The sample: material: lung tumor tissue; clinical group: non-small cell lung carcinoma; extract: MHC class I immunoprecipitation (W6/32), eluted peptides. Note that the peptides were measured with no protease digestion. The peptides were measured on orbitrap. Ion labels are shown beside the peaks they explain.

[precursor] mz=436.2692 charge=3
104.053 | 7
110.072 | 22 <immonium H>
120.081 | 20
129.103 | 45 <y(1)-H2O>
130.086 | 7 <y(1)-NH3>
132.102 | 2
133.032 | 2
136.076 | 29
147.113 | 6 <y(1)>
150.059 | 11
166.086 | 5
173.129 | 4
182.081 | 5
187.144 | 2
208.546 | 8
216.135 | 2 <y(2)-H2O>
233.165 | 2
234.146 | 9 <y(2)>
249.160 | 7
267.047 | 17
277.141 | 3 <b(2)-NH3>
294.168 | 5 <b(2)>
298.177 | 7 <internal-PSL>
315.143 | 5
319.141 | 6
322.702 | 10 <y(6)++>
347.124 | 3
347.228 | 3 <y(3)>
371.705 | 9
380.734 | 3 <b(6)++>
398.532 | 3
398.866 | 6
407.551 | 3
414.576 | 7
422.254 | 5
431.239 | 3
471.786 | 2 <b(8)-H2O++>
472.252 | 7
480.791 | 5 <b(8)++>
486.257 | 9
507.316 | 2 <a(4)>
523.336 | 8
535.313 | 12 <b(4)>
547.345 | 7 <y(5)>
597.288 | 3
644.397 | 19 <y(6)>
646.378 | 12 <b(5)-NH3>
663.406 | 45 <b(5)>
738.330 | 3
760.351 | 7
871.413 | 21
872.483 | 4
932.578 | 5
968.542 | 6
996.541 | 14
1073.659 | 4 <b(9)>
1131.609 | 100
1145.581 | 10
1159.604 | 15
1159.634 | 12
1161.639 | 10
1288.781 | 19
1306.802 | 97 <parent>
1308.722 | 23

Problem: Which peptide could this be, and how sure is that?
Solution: HRLQKPSLLSK - 99%

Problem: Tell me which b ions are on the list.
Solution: b2, b4, b5, b6, b8 and b9.

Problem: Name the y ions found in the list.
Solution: y1, y2, y3, y5 and y6.